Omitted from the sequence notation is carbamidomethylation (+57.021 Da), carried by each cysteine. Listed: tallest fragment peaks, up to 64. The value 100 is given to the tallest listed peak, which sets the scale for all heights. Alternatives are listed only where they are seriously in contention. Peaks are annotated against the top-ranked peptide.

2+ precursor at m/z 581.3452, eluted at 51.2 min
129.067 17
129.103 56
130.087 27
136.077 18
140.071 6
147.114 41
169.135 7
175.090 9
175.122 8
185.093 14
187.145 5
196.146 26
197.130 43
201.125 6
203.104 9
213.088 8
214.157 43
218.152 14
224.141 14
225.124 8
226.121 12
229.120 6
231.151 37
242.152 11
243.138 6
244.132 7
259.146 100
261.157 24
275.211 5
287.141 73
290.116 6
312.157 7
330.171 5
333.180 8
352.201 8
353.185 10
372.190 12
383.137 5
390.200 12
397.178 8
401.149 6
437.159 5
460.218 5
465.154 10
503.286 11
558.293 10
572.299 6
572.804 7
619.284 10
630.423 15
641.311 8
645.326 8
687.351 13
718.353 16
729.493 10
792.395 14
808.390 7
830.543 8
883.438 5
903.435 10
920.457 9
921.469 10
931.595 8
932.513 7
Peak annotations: 147.114 [y1 +K], 275.211 [y2 +K], 630.423 [y5 +LEL], 729.493 [y6 +V], 830.543 [y7 +T], 931.595 [y8 +T], 129.103 [y1-H2O], 130.087 [y1-NH3], 213.088 [b2-H2O], 203.104 [a2]
Interpretation: ETTTVLELKK, 90%
Monoisotopic mass: 1160.6653 Da
Intensity explained: 20%
Bond coverage: 6 of 9
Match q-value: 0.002
Residues the ladder does not order: E1-T2, L6-L8

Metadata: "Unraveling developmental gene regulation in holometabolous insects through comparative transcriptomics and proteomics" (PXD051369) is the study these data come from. The sample comes from Bombyx mori. Recorded for this sample: material: whole animal; time: egg, freshly laid (white); stage: egg. Protease: trypsin. Spectra from Orbitrap Exploris 480, fragmentation method HCD.